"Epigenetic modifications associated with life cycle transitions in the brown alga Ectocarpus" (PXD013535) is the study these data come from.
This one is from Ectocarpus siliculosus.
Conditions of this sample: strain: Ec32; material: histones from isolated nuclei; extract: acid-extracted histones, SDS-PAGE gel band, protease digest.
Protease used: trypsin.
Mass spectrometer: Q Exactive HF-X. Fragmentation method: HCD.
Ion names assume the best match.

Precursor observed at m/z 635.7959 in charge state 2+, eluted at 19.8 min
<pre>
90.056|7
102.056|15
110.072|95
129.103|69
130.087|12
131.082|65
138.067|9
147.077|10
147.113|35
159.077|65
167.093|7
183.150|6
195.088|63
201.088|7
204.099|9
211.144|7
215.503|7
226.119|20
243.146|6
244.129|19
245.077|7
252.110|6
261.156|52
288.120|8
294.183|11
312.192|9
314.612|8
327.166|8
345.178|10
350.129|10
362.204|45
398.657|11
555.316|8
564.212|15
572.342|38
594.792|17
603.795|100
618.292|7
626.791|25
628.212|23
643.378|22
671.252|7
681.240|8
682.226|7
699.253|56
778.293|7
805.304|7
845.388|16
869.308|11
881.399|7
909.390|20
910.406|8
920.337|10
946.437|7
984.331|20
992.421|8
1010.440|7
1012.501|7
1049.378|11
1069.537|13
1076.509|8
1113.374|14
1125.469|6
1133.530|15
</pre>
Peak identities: 147.11 -> y1 | 261.16 -> y2 | 362.20 -> y3 | 572.34 -> y5 | 643.38 -> y6 | 1076.51 -> y10 | 1133.53 -> y11 | 195.09 -> b2 | 252.11 -> b3 | 628.21 -> b6 | 314.61 -> b6²⁺ | 699.25 -> b7 | 350.13 -> b7²⁺ | 398.66 -> b8²⁺ | 909.39 -> b9 | 1010.44 -> b10 | 129.10 -> y1-H2O | 130.09 -> y1-NH3 | 243.15 -> y2-H2O | 244.13 -> y2-NH3 | 345.18 -> y3-NH3 | 555.32 -> y5-NH3 | 1012.50 -> y10-CH4SO | 681.24 -> b7-H2O | 682.23 -> b7-NH3 | 778.29 -> b8-H2O | 845.39 -> b9-CH4SO | 946.44 -> b10-CH4SO | 992.42 -> b10-H2O | 167.09 -> a2 | 881.40 -> a9 | 603.80 -> precursor-CH4SO²⁺ | 626.79 -> precursor-H2O²⁺ | 183.15 -> int PL-CO | 211.14 -> int PL | 294.18 -> int PLT-H2O | 312.19 -> int PLT | 110.07 -> imm. H
Interpretation: HGGM[Oxidation]NDAPLTNK
Confidence: almost certain, 99%
Could also be: none close
Calculated monoisotopic mass: 1269.5772 Da; Precursor mass error: +0.0 ppm; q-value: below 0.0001; Taxon: Ectocarpus siliculosus; Precursor neutral mass: 1269.577 Da; Stretches of unproven order: M4-D6